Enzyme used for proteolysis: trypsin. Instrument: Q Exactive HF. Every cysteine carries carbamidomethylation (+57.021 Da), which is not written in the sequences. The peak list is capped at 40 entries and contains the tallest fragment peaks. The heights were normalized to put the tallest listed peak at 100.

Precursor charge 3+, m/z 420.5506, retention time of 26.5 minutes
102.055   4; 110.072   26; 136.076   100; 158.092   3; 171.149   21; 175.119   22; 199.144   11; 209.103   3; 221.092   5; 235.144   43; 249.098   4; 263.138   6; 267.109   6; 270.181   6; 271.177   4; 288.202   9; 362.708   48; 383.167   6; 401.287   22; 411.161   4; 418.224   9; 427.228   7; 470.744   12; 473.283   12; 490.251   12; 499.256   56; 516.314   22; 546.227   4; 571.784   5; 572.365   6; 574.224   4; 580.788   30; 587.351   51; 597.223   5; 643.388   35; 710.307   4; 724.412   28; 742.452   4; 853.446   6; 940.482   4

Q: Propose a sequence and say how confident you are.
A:
- VYGSEHADILR	very high

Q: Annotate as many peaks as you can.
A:
175.119 → y1
288.202 → y2
401.287 → y3
516.314 → y4
587.351 → y5
724.412 → y6
362.708 → y6 2+
853.446 → y7
427.228 → y7 2+
940.482 → y8
470.744 → y8 2+
499.256 → y9 2+
580.788 → y10 2+
263.138 → b2
158.092 → y1-NH3
271.177 → y2-NH3
418.224 → y7-H2O 2+
490.251 → y9-H2O 2+
571.784 → y10-H2O 2+
235.144 → a2
209.103 → internal HA
221.092 → internal YG
249.098 → internal EH-H2O
267.109 → internal EH
411.161 → internal GSEH
102.055 → imm(E)
110.072 → imm(H)
136.076 → imm(Y)

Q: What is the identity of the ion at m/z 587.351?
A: m/z: 587.351 | Ion: y5 | Description: the last 5 residues (ADILR), charge 1+

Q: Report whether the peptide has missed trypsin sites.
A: No missed cleavages.

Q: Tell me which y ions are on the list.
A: y1, y2, y3, y4, y5, y6, y7, y8, y9 and y10.